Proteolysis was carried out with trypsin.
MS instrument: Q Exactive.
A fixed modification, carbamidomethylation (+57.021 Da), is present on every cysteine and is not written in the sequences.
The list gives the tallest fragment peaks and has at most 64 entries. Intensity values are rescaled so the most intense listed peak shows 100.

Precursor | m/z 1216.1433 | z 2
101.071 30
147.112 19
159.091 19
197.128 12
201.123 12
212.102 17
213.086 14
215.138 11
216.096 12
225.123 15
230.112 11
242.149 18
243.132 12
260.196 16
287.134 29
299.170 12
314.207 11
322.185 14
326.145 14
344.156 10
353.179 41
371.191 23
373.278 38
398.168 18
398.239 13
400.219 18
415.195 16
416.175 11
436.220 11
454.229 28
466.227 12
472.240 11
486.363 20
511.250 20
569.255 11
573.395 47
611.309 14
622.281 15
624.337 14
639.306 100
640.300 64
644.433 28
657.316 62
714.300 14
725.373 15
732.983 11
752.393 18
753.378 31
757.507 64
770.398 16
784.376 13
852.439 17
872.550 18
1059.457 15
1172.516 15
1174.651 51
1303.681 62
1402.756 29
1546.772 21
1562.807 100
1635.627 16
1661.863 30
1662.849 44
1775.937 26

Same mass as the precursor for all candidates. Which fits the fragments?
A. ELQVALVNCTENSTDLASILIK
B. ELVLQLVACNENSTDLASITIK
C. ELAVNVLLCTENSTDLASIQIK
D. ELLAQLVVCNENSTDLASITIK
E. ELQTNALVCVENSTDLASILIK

Result: E, ELQTNALVCVENSTDLASILIK. Match counts for b and y ions: 11 for A, 3 for B, 3 for C, 3 for D and 17 for E.

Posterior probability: 99%
Fragment assignments: y1+ 147.112; y2+ 260.196; y3+ 373.278; y4+ 486.363; y5+ 573.395; y6+ 644.433; y7+ 757.507; y8+ 872.550; y11+ 1174.651; y13+ 1402.756; y14+ 1562.807; y15+ 1661.863; b2+ 243.132; b3+ 371.191; b4+ 472.240; b6+ 657.316; b7+ 770.398; b2-H2O+ 225.123; b3-H2O+ 353.179; b4-H2O+ 454.229; b5-NH3+ 569.255; b6-H2O+ 639.306; b6-NH3+ 640.300; b7-H2O+ 752.393; b7-NH3+ 753.378; b8-NH3+ 852.439; a2+ 215.138; internal SI 201.123; internal QT-H2O 212.102; internal TN 216.096; internal QT 230.112; internal LQ 242.149; internal TNA 287.134; internal NAL 299.170; internal SIL 314.207; internal QTN-H2O 326.145; internal QTN 344.156; internal NALV 398.239; internal TNAL 400.219; internal QTNA 415.195; immonium Q 101.071